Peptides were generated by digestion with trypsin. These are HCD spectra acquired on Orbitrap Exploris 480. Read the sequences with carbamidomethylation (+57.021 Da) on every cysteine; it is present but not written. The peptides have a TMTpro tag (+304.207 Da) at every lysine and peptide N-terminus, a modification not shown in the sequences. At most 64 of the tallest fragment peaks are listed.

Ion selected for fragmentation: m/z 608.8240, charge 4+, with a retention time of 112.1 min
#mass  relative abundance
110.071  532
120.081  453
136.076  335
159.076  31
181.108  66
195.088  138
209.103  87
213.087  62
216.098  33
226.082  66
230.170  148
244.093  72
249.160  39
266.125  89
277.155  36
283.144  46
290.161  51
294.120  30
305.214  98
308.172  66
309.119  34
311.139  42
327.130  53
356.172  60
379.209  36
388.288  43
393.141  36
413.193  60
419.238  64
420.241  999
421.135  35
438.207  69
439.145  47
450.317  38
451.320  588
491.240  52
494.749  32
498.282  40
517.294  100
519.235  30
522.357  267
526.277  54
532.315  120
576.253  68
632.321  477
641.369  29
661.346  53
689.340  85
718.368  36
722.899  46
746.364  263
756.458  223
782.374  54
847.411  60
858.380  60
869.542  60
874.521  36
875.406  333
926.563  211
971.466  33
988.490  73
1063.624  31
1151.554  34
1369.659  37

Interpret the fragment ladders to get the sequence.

The precursor m/z of 608.8240 at charge 4+ translates to a neutral mass of 2431.267 Da.

y fragments, read from the C-terminus, starting with one water and one proton (19.018):
y1 451.320: +432.302 = K(+304.21)
y2 522.357: +71.037 = A
y4 756.458: +234.101 = a gap, perhaps A + Y, or F + S, or H + P
y5 869.542: +113.084 = L/I
y6 926.563: +57.021 = G
y7 1063.624: +137.061 = H
Subtract the last y ion from the whole peptide (MH+): 1368.65 = unidentified residues

b series, N-terminal end first, starting from the mass of a proton (1.007):
b1 420.241: +419.234 = D with the terminal +304.21
b2 517.294: +97.053 = P
b3 632.321: +115.027 = D
b4 746.364: +114.043 = N
b5 875.406: +129.042 = E
b6 988.490: +113.084 = L/I
b7 1151.554: +163.064 = Y
b9 1369.659: +218.105 = a gap, perhaps A + F

That gives DPDNELY{218.105}HGL{234.101}AK; these steps do not settle the rest. L = Leu or Ile.

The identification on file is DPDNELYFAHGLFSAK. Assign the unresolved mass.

218.105: FA, 218.106 by calculation
234.101: FS, 234.100 by calculation
Total: 2431.267 Da calculated, 2431.267 Da from the precursor.

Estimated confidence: confident
Annotation:
imm(H): 110.071
imm(F): 120.081
imm(Y): 136.076
int SA: 159.076
int AH-CO: 181.108
int HG: 195.088
int AH: 209.103
int PD: 213.087
int NE-CO: 216.098
int NE-H2O: 226.082
int NE: 244.093
int LY-CO: 249.160
int AHG: 266.125
int LY: 277.155
int YF-CO: 283.144
whole tag: 305.214
int HGL: 308.172
int YF: 311.139
int PDN: 327.130
int FAH: 356.172
int AHGL: 379.209
int FAHG: 413.193
b(1)+: 420.241
y(1)+: 451.320
b(2)+: 517.294
int YFAH: 519.235
y(2)+: 522.357
y(7)++: 532.315
b(3)+: 632.321
y(9)++: 641.369
a(4)+: 718.368
y(10)++: 722.899
b(4)+: 746.364
y(4)+: 756.458
b(11)++: 782.374
a(5)+: 847.411
b(5)-NH3+: 858.380
y(5)+: 869.542
b(5)+: 875.406
y(6)+: 926.563
b(6)-NH3+: 971.466
b(6)+: 988.490
y(7)+: 1063.624
b(7)+: 1151.554
b(9)+: 1369.659